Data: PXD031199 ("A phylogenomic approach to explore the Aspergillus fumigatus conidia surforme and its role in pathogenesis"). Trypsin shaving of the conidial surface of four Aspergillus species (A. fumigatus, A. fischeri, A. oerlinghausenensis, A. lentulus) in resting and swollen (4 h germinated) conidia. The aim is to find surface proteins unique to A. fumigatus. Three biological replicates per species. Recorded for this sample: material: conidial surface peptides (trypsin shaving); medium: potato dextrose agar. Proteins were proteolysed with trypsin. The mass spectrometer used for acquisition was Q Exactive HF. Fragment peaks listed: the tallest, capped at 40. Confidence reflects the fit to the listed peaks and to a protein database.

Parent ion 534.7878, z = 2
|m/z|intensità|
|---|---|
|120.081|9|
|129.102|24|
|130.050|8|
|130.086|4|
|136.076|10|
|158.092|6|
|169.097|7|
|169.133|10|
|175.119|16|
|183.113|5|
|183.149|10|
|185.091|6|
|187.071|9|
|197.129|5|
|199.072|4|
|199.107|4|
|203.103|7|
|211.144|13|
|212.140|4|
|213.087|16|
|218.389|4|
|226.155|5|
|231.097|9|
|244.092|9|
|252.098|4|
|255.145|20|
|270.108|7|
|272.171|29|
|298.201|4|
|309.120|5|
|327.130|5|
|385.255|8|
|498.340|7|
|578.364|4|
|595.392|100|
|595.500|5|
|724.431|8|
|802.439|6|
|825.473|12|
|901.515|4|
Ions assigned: 175.119 y1 | 272.171 y2 | 385.255 y3 | 498.340 y4 | 595.392 y5 | 298.201 y5++ | 724.431 y6 | 825.473 y7 | 244.092 b3 | 158.092 y1-NH3 | 255.145 y2-NH3 | 578.364 y5-NH3 | 327.130 b4-H2O | 183.149 internal-PL-CO | 187.071 internal-GE | 203.103 internal-ET-CO | 211.144 internal-PL | 213.087 internal-ET-H2O | 231.097 internal-ET
Top candidate: GGETEPLLPR
Estimated probability: 0.99
Competing matches: none in contention
Chemical formula: C46H77N13O16
Theoretical neutral mass: 1067.5611 Da
Matched intensity: 68%
Bonds covered: 7 of 9
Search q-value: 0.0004
Peptide ends: one end was not made by the enzyme
Order not shown by the fragments: G1-E3